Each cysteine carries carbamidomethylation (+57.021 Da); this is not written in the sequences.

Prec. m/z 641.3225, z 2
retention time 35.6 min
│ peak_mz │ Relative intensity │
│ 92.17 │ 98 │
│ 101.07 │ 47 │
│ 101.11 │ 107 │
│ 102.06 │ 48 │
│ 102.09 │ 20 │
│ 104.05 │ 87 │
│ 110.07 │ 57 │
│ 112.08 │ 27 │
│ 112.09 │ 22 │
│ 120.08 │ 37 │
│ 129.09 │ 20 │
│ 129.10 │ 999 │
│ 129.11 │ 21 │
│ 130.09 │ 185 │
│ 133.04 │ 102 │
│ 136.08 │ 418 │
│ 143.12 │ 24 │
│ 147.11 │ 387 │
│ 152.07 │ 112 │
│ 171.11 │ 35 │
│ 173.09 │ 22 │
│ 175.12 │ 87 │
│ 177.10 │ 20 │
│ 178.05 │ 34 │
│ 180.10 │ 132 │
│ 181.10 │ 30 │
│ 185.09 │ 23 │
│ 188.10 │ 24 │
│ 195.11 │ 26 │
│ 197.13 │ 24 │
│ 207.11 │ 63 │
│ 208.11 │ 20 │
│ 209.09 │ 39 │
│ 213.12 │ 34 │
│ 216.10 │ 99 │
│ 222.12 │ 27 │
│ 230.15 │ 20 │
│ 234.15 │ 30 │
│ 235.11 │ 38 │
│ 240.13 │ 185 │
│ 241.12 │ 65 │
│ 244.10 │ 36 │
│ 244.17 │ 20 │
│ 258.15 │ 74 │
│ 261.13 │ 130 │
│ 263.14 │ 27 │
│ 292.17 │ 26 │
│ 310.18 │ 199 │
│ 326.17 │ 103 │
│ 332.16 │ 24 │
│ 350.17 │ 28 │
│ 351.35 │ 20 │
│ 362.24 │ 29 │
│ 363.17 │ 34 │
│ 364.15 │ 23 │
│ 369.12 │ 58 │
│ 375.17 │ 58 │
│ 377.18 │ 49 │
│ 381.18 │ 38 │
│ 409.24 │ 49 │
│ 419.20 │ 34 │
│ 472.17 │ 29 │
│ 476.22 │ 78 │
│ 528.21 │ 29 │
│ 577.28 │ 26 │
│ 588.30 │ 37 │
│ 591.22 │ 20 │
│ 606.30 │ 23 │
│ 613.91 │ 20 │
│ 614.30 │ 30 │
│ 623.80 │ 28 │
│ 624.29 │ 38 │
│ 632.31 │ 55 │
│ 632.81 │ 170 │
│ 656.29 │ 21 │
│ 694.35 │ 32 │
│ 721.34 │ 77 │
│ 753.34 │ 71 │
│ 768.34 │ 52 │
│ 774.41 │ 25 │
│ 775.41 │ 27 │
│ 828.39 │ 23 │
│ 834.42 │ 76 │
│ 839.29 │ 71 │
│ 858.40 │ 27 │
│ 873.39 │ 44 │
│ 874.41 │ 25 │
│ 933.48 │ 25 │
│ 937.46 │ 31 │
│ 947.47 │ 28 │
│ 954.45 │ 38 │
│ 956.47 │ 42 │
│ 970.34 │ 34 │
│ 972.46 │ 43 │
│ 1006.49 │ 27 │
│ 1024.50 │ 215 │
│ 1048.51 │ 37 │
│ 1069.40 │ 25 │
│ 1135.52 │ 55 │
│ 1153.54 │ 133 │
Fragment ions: 147.11 = y1, 937.46 = y7, 1024.50 = y8, 1153.54 = y9, 577.28 = y9²⁺, 258.15 = b2, 1006.49 = b8, 1135.52 = b9, 129.10 = y1-H2O, 130.09 = y1-NH3, 240.13 = b2-H2O, 241.12 = b2-NH3, 101.11 = a1, 230.15 = a2, 632.31 = parent-H2O²⁺, 632.81 = parent-NH3²⁺, 102.06 = immonium E, 110.07 = immonium H, 136.08 = immonium Y
Possible sequences:
  KESVHVYYEK (prob. 80%)
  another sequence or form (prob. 20%)
Measured neutral mass: 1280.630 Da

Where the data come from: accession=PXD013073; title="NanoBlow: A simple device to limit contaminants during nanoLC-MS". Organism of origin: Mus musculus. Recorded for this sample: material: brain tryptic digest; dose: 100 ng peptide injected. Digestion protease: trypsin. Instrument: Q Exactive; fragmentation: HCD.